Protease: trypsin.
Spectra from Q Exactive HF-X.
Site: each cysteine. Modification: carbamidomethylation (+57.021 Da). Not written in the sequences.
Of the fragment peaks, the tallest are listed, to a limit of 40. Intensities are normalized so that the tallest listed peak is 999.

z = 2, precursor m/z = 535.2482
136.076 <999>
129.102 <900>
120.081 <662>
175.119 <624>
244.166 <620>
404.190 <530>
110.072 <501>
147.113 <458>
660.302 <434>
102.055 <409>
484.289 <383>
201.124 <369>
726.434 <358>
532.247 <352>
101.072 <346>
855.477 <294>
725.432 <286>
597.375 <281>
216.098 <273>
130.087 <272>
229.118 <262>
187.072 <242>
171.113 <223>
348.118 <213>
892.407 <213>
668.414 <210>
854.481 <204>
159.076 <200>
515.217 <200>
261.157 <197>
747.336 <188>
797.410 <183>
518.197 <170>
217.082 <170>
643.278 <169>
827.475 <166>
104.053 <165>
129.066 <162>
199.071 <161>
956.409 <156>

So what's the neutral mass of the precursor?
The neutral mass is 1068.482 Da, from (m/z − 1.00728) × 2.

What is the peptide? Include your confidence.
IDM(+15.99)DSTFPK
Posterior probability: 99%
Alternatives: n/a

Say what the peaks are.
129.102 is y1-H2O, 120.081 is Imm-F, 244.166 is y2, 147.113 is y1, 201.124 is a2, 130.087 is y1-NH3, 229.118 is b2, 892.407 is y8-CH4SO, 104.053 is Imm-M, 956.409 is y8